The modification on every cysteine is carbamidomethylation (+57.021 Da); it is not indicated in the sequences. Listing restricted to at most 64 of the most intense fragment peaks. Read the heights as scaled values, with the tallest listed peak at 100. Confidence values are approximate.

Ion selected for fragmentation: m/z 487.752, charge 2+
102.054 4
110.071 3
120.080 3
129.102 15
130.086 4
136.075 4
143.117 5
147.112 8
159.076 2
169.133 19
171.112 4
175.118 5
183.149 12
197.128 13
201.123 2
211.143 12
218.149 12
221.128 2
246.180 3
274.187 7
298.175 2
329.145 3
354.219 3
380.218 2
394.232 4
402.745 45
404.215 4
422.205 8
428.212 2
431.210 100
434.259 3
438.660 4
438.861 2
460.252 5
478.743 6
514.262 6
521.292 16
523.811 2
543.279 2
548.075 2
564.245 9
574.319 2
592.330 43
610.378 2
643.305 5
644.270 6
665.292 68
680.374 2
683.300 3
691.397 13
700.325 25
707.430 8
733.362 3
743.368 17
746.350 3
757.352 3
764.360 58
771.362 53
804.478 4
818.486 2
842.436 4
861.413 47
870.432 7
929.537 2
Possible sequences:
  LPVTCGEAK (99%)
Elemental formula: C41H71N11O14S
Theoretical neutral mass: 973.4903 Da
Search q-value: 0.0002
Protein: Sp110 nuclear body protein (SP110, Q9HB58)
Species: Homo sapiens
Order not fixed by the main ion series: G6-E7
Peak annotations: y(8)²⁺ (431.210), y(6) (665.292), y(7) (764.360), y(8) (861.413), int PV-CO (169.133), y(1)-H2O (129.102), int PV (197.128), b(2) (211.143), a(2) (183.149), y(2) (218.149), y(5) (564.245), y(1) (147.112), y(8)-H2O²⁺ (422.205), precursor-H2O²⁺ (478.743), int PVTCGE (644.270), y(4) (404.215), y(1)-NH3 (130.086), imm(E) (102.054), b(7) (757.352), y(7)-H2O (746.350), y(2)-NH3 (201.123), int PVT (298.175)
Probably mixed in: IREDEGAVASSTVK (3+, m/z 487.92): y(2) (246.180), y(4) (434.259), b(4) (514.262), y(5) (521.292), y(6) (592.330), b(5) (643.305), y(7) (691.397), b(6) (700.325), b(7) (771.362), b(8) (870.432)

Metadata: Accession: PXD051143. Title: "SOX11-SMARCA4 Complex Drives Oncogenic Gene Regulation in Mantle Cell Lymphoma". Organism: Homo sapiens. Conditions of this sample: strain: JVM2; material: nuclear protein extract; genotype: BioID2-SOX11 fusion; treatment: doxycycline 0.1 ug/mL and biotin 50 uM; time: 24 h; extract: streptavidin pull-down of biotinylated proteins. enzyme=trypsin. Run on Orbitrap Fusion Lumos, fragmented with HCD.